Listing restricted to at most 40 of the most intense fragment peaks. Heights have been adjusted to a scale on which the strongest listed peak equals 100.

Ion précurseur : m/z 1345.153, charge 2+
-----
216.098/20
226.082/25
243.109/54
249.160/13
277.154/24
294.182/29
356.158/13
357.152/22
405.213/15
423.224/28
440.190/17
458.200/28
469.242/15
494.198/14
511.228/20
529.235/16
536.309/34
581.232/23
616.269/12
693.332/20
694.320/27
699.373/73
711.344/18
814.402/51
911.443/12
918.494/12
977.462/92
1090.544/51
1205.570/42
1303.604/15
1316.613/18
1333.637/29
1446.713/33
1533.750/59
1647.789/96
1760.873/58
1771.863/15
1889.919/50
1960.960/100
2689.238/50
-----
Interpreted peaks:
1960.960	y_16
1647.789	y_13
977.462	y_7
699.373	y_5
1533.750	y_12
1760.873	y_14
243.109	b_2
814.402	y_6
1090.544	y_8
1889.919	y_15
1205.570	y_9
536.309	y_4
1446.713	y_11
1333.637	y_10
294.182	y_2
458.200	b_4
423.224	y_3
226.082	b_2-NH3
277.154	y_2-NH3
357.152	b_3
216.098	int NT
511.228	b_5-H2O
1316.613	y_10-NH3
711.344	b_7-H2O
440.190	b_4-H2O
529.235	b_5
405.213	y_3-H2O
616.269	b_6
Interpretation: NQNTASIAELNSLQDIYDYLEFK - 0.99
Monoisotopic mass: 2688.2919 Da
Source protein: Transcription elongation factor SPT6 (SPT6, P23615)
Stretches of unproven order: N1-Q2, F22-K23

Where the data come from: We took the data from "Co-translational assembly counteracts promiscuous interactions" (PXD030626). The biological material was derived from Saccharomyces cerevisiae. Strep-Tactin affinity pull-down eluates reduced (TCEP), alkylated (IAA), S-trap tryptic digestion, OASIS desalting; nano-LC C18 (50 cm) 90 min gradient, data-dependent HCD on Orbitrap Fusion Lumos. Conditions of this sample: material: affinity pull-down eluate. Peptides were produced with trypsin as the protease. Data were collected on Orbitrap Fusion Lumos. The peak lists were processed by MaxQuant, which moves fragments of known charge to their 1+ m/z.